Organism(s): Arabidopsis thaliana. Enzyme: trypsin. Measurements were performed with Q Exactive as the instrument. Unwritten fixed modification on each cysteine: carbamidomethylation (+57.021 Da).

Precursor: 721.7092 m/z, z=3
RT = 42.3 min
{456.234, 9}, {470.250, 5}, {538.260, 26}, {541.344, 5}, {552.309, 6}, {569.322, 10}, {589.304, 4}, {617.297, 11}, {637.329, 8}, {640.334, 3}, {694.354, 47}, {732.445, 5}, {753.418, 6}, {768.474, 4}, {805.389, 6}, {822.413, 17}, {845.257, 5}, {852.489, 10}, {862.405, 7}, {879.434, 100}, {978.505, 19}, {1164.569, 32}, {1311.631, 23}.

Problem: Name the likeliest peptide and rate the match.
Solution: LVDQLPSVFGEVGQGVSEFR - confident, 99%

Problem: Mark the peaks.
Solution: 879.434 y8 | 694.354 y6 | 1164.569 y11 | 538.260 y4 | 1311.631 y12 | 978.505 y9 | 822.413 y7 | 617.297 internal PSVFGE | 852.489 b8 | 569.322 b5 | 637.329 y5 | 862.405 y8-NH3 | 805.389 y7-NH3 | 552.309 b5-NH3 | 753.418 b7

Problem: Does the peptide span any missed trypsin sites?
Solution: No.

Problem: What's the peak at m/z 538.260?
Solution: It is y4 at m/z 538.260: the last 4 residues (SEFR), charge 1+.

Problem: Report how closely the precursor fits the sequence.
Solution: m/z (calc) = 721.7075; error = +2.3 ppm.